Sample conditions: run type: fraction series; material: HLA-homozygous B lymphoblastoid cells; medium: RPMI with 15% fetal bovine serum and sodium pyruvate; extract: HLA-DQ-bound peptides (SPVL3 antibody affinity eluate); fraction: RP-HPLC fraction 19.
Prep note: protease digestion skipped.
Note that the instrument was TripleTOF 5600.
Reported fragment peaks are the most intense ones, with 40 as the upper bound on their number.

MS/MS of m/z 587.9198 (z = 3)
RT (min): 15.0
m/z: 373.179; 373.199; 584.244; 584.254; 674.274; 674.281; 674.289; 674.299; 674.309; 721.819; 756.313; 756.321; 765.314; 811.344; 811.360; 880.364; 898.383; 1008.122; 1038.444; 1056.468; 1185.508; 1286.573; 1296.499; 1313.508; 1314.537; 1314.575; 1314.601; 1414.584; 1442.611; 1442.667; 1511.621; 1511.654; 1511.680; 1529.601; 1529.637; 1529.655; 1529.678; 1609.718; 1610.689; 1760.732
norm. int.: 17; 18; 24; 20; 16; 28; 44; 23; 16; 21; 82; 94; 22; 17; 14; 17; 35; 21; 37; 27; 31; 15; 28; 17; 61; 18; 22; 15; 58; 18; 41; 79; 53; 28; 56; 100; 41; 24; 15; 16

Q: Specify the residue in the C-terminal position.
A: The residue is aspartate (D).

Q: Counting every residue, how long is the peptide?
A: It contains 14 residues.

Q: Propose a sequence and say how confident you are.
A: RTDWDHSWTEQSVD 0.99

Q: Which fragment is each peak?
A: 373.179 (b3+); 674.289 (b5+); 811.344 (b6+); 898.383 (b7+); 1185.508 (b9+); 1314.537 (b10+); 1442.611 (b11+); 721.819 (b11++); 1529.637 (b12+); 765.314 (b12++); 880.364 (b7-H2O+); 584.254 (b9-H2O++); 1511.621 (b12-H2O+); 756.321 (b12-H2O++); 1610.689 (b13-H2O+)

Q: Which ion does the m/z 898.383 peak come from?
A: What appears at m/z 898.383 is b7+, namely the first 7 residues (RTDWDHS), charge 1+.

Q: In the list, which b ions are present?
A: b3, b5, b6, b7, b9, b10, b11 and b12.

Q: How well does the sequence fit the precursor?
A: Calculated m/z: 587.9203; error: -0.8 ppm.

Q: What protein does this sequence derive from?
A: Cytokine receptor common subunit gamma (IL2RG, P31785), residues 190 to 203.